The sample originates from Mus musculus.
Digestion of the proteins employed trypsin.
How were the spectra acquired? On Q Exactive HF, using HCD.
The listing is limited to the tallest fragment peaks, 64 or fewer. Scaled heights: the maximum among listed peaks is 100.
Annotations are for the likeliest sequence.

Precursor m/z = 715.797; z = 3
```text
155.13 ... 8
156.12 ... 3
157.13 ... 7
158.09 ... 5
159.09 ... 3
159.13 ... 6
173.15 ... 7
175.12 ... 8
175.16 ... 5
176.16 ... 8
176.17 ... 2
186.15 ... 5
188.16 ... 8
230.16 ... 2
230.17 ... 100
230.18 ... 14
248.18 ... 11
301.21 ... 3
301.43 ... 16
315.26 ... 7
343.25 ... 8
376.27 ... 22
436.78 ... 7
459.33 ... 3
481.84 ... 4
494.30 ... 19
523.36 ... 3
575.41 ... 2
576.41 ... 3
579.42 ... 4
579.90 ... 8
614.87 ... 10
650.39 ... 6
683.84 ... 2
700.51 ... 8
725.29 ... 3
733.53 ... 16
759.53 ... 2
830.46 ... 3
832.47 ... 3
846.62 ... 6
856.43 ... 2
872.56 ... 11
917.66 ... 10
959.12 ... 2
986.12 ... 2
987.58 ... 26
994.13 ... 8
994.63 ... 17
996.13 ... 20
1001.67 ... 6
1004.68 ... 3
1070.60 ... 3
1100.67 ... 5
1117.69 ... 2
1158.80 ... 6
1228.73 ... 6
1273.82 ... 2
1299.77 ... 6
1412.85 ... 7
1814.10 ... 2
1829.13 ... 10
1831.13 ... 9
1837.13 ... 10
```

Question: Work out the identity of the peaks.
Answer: whole tag = 230.17, b5 = 987.58, y1 = 376.27, b5²⁺ = 494.30, y2 = 733.53, b4 = 872.56, b7²⁺ = 614.87, y4 = 917.66, b1 = 343.25, b2 = 700.51, y6²⁺ = 579.90, b4²⁺ = 436.78, a1 = 315.26, b9 = 1412.85, y6 = 1158.80, b8²⁺ = 650.39, b7 = 1228.73, y3 = 846.62, b8 = 1299.77, b6 = 1100.67, y4²⁺ = 459.33, y5²⁺ = 523.36, y7 = 1273.82

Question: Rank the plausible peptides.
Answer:
1. [+229.1629]-LK[+229.1629]GDDLQAIK[+229.1629]K[+229.1629] (firm, 99%)

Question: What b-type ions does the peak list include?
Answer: b1, b2, b4, b5, b6, b7, b8 and b9.

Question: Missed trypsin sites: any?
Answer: Yes: after K2 and K10 (2 in all).

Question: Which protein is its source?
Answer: Heterogeneous nuclear ribonucleoproteins C1/C2 (Hnrnpc, Q9Z204), residues 189 to 199.

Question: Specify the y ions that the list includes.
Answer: y1, y2, y3, y4, y5, y6 and y7.